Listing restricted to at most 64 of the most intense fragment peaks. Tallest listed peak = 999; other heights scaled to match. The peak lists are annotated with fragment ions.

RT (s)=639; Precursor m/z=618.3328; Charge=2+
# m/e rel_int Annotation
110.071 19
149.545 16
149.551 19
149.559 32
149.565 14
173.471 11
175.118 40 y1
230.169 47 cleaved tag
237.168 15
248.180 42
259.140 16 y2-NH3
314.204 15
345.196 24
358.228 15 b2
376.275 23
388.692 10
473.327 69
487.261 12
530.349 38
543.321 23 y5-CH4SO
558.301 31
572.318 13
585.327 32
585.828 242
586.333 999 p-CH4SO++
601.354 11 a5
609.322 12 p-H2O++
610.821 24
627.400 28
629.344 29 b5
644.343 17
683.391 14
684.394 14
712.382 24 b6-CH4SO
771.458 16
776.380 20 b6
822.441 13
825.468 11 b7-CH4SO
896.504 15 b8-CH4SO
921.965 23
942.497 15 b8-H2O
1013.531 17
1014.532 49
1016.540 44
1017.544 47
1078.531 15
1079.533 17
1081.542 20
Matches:
#1 [+229.1629]-GAAAEM[+15.9949]IATR - 0.90
Chemical formula: C48[13C]4H91N14[15N]O17S | Calculated monoisotopic mass: 1234.6543 Da | Explained intensity: 55% | Organism: Chaetomium thermophilum | Residues the ladder does not order: G1-A2, A3-E5, I7-T9

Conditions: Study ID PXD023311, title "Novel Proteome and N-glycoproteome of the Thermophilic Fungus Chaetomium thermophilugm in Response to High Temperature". Sample organism: Thermochaetoides thermophila. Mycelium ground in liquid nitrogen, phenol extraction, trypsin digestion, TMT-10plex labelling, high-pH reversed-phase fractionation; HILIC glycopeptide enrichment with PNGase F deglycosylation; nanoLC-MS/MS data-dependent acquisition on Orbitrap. The sample: strain: CGMCC 3.17990; material: mycelium; medium: CCM medium; time: 3 days growth; temperature: 30, 50 and 55 °C mixed in one TMT set; fraction: 4. Proteins were proteolysed with trypsin. The instrument in this experiment was Q Exactive Plus; ions were fragmented by HCD.